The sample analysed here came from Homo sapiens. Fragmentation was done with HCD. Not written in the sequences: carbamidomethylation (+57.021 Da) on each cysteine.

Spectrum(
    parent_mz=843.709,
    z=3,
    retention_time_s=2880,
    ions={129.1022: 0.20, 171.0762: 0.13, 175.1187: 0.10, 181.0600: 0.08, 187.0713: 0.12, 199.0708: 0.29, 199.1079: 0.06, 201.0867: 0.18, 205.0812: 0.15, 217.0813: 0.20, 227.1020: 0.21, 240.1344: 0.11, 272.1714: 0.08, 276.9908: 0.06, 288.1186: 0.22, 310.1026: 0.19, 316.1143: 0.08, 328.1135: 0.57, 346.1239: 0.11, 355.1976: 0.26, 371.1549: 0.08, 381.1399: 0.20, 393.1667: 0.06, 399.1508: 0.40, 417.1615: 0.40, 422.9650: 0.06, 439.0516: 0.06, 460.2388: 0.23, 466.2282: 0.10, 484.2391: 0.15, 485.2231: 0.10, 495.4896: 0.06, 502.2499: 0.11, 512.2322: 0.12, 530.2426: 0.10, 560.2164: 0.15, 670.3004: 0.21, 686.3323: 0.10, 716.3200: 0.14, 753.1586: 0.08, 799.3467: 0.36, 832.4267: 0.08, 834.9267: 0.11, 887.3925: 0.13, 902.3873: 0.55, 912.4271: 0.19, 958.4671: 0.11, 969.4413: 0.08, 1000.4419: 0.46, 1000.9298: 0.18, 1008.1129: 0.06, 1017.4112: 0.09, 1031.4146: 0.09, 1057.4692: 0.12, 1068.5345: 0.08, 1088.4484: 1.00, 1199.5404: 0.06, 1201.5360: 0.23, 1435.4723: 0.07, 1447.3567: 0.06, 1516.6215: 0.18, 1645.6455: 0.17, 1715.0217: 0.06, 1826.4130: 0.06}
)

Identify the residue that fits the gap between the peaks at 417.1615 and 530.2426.
It works out to 113.0811, which fits leucine or isoleucine (L/I) (residue mass 113.0841).

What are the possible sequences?
ESEALPEKEGEELGEGERPEEDA, secure, 99%

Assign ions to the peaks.
y2 at 205.0812; y5 at 560.2164; y6 at 716.3200; y8 at 902.3873; y9 at 1031.4146; y10 at 1088.4484; y11 at 1201.5360; y14 at 1516.6215; y16++ at 887.3925; y18++ at 1000.4419; b2 at 217.0813; b3 at 346.1239; b4 at 417.1615; b5 at 530.2426; b11 at 1199.5404; y2-H2O at 187.0713; y3-H2O at 316.1143; b2-H2O at 199.0708; b3-H2O at 328.1135; b4-H2O at 399.1508; b5-H2O at 512.2322; a5 at 502.2499; internal PE-CO at 199.1079; internal EA at 201.0867; internal PE at 227.1020; internal SEA at 288.1186; internal PEK at 355.1976; internal PEKE at 484.2391; internal PEKEGE at 670.3004

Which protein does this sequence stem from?
Caveolae-associated protein 1 (CAVIN1, Q6NZI2), residues 174 to 196.

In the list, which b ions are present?
b2, b3, b4, b5 and b11.

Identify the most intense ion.
m/z 1088.4484 = y10; the last 10 residues (GEGERPEEDA), charge 1+.

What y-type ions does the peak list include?
y2, y5, y6, y8, y9, y10, y11, y14, y16 and y18.